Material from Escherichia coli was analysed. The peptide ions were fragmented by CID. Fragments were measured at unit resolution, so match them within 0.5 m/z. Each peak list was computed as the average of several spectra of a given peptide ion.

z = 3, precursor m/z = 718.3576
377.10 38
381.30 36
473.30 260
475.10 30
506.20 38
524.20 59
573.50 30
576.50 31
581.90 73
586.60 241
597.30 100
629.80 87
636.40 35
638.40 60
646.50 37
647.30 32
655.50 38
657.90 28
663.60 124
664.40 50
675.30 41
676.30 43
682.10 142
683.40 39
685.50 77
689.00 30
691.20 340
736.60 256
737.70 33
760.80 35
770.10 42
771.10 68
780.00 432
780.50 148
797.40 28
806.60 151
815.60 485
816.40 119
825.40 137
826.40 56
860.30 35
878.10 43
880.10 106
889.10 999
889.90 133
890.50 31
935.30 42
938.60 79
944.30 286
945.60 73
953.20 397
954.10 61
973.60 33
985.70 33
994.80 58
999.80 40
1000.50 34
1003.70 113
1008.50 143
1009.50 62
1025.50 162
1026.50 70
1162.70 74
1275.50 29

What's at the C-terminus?
K, that is, lysine.

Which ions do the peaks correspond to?
* 381.30 = y(3)
* 597.30 = y(5)
* 825.40 = y(7)
* 938.60 = y(8)
* 1025.50 = y(9)
* 1162.70 = y(10)
* 581.90 = y(10)++
* 638.40 = y(11)++
* 736.60 = y(13)++
* 780.00 = y(14)++
* 815.60 = y(15)++
* 889.10 = y(16)++
* 953.20 = y(17)++
* 1003.70 = y(18)++
* 377.10 = b(3)
* 524.20 = b(4)
* 682.10 = b(6)
* 1008.50 = y(9)-NH3
* 806.60 = y(15)-H2O++
* 880.10 = y(16)-H2O++
* 506.20 = b(4)-H2O
* 944.30 = y(17)-H2O++ or y(17)-NH3++
* 826.40 = y(7) 13C
* 1009.50 = y(9)-NH3 13C
* 1026.50 = y(9) 13C

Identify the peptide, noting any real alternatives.
- M[Oxidation]TQFASPVLHSLLDTDAYK (prob. 99%)